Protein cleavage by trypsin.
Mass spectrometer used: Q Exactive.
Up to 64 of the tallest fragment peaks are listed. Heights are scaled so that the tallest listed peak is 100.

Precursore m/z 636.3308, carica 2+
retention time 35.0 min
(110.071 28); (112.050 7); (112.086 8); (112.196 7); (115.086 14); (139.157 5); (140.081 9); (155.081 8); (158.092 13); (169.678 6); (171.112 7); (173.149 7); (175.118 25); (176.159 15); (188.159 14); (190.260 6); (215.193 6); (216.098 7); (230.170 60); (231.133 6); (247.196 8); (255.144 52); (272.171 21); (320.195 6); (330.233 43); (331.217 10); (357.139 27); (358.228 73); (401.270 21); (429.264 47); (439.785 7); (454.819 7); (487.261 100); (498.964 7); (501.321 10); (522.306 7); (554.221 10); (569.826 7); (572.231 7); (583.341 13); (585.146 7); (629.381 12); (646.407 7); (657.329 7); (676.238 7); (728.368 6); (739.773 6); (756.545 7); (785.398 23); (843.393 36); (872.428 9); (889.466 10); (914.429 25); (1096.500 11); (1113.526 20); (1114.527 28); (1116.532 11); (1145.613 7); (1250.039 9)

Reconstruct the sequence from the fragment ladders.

The precursor's neutral mass is 1270.647 Da, given m/z 636.3308 and charge 2+.

y-ion ladder, read starting at the C-terminus, from H2O plus a proton (19.018):
y1 175.118: +156.100 = R
y2 272.171: +97.053 = P
y4 487.261: +215.090 = a mass that would fit N + T, or Q + S
y 843.393: +356.132 = a gap, not read here
y 914.429: +71.036 = A
MH+ minus the last y ion: 357.23 = Q with the terminal +229.16

b series | from N-terminus | start H+ (1.007):
b1 358.228: +357.221 = Q with the terminal +229.16
b2 429.264: +71.036 = A
b4 583.341: +154.077 = a mass that would fit G + P
b6 785.398: +202.057 = a mass that would fit D + S
b7 872.428: +87.030 = S
From the last b ion to the whole peptide (MH+ - H2O): 381.22 = a gap, not read here

Given the precursor mass, the b ion at 872.428 and the y ion at 272.171 break bonds that are 128.06 apart: Q

Together the steps give (tmt)-QA[154.077][202.057]SQPR, with each open stretch written as its mass.

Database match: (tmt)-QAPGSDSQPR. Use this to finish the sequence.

PG weighs 154.074, for the gap of 154.077.
SD weighs 202.059, for the gap of 202.057.
Calculated mass 1270.647 Da; observed 1270.647 Da.

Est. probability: 99%
Peak assignments: 175.118 y1 +R; 272.171 y2 +P; 487.261 y4 +SQ; 843.393 y8; 914.429 y9 +A; 358.228 b1 +(tmt)-Q; 429.264 b2 +A; 583.341 b4 +PG; 785.398 b6 +SD; 872.428 b7 +S; 158.092 y1-NH3; 255.144 y2-NH3; 330.233 a1; 401.270 a2; 155.081 PG internal; 216.098 SQ internal; 357.139 PGSD internal; 572.231 PGSDSQ internal; 112.086 Imm-R-NH3; 230.170 cleaved tag